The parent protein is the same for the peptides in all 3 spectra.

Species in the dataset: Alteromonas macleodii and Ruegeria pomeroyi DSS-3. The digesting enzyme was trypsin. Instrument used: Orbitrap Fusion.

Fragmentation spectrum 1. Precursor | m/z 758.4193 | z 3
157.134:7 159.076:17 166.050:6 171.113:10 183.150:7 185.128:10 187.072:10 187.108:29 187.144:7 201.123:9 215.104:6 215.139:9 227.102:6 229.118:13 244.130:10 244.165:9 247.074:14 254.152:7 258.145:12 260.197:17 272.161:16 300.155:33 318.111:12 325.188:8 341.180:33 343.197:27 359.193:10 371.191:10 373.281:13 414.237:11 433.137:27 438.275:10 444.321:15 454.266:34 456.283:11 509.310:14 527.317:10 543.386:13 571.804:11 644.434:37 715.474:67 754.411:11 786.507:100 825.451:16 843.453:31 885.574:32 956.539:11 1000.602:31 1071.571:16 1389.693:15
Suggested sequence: TGVTIQTAALDAMDVAATVALIK
Chance of being right: 0.99
Fragment annotation: 157.134 (internal AL-CO), 159.076 (b2), 171.113 (internal VA), 185.128 (internal AL), 187.072 (internal DA), 187.108 (internal DV-CO), 187.144 (y3++), 201.123 (internal VT), 215.104 (internal DV), 215.139 (internal TI), 229.118 (internal LD), 244.130 (internal TAA), 247.074 (internal MD), 254.152 (internal ATV-H2O), 258.145 (b3), 260.197 (y2), 272.161 (internal ATV), 300.155 (internal ALD), 318.111 (internal DAM), 325.188 (internal TIQ-H2O), 341.180 (b4-H2O), 343.197 (internal TIQ), 359.193 (b4), 371.191 (internal AALD), 373.281 (y3), 414.237 (internal IQTA), 433.137 (internal DAMD), 444.321 (y4), 454.266 (b5-H2O), 543.386 (y5), 644.434 (y6), 715.474 (y7), 754.411 (b8-H2O), 786.507 (y8), 825.451 (b9-H2O), 843.453 (b9), 885.574 (y9), 956.539 (b10), 1000.602 (y10), 1071.571 (b11)

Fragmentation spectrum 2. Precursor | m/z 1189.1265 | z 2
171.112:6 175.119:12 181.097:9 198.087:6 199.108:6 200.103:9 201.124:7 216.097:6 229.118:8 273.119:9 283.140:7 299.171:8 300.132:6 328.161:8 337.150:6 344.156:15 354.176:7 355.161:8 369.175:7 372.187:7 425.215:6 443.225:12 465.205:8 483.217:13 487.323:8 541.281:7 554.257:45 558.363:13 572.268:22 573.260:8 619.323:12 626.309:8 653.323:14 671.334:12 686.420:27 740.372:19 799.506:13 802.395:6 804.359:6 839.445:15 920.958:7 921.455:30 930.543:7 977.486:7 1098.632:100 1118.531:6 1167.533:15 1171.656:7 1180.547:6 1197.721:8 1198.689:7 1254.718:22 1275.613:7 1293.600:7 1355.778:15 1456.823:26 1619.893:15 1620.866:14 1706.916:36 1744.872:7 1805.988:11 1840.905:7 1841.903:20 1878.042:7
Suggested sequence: EVGSQAVSYTTGVPAMIGAAQVLK
Chance of being right: 0.99
Fragment annotation: 171.112 (internal AV), 198.087 (internal SQ-H2O), 200.103 (internal QA), 201.124 (a2), 216.097 (internal SQ), 229.118 (b2), 273.119 (internal GSQ), 299.171 (internal QAV), 328.161 (internal GAAQ), 344.156 (internal GSQA), 355.161 (b4-H2O), 372.187 (internal VGSQ), 483.217 (b5-H2O), 487.323 (y4), 541.281 (internal PAMIGA), 554.257 (b6-H2O), 558.363 (y5), 572.268 (b6), 653.323 (b7-H2O), 671.334 (b7), 686.420 (y7), 799.506 (y8), 930.543 (y9), 1098.632 (y11), 1180.547 (b12), 1197.721 (y12), 1254.718 (y13), 1355.778 (y14), 1456.823 (y15), 1619.893 (y16), 1706.916 (y17), 1805.988 (y18)

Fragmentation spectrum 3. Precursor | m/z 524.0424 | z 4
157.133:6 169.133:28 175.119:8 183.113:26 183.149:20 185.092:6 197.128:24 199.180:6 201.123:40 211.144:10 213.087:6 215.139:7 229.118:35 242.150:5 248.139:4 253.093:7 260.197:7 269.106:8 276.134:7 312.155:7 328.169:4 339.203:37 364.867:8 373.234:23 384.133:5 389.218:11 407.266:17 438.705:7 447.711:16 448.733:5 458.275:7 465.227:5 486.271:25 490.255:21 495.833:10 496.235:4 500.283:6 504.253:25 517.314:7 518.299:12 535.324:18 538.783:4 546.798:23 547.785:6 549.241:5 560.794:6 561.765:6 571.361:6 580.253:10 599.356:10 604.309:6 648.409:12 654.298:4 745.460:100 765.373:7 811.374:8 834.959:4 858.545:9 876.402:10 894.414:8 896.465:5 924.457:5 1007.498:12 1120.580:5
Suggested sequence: IDPVMHDGKEIIPIQFLK
Chance of being right: 0.99
Fragment annotation: 201.123 (a2), 229.118 (b2), 260.197 (y2), 312.155 (internal DPV), 328.169 (internal PVM), 339.203 (internal PIQ), 373.234 (y6++), 384.133 (internal MHD), 389.218 (internal IQF), 407.266 (y3), 465.227 (internal PVMH), 486.271 (internal PIQF), 517.314 (y4-H2O), 518.299 (y4-NH3), 535.324 (y4), 561.765 (b10++), 580.253 (internal PVMHD), 599.356 (internal PIQFL), 648.409 (y5), 745.460 (y6), 834.959 (y14++), 858.545 (y7)

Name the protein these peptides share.
Saccharopine dehydrogenase (SPO0601, Q5LVU4, Ruegeria pomeroyi).

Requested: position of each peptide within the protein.
TGVTIQTAALDAMDVAATVALIK (51-73), IDPVMHDGKEIIPIQFLK (272-289), EVGSQAVSYTTGVPAMIGAAQVLK (339-362).

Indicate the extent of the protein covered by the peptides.
Coverage 16% (65/403 residues).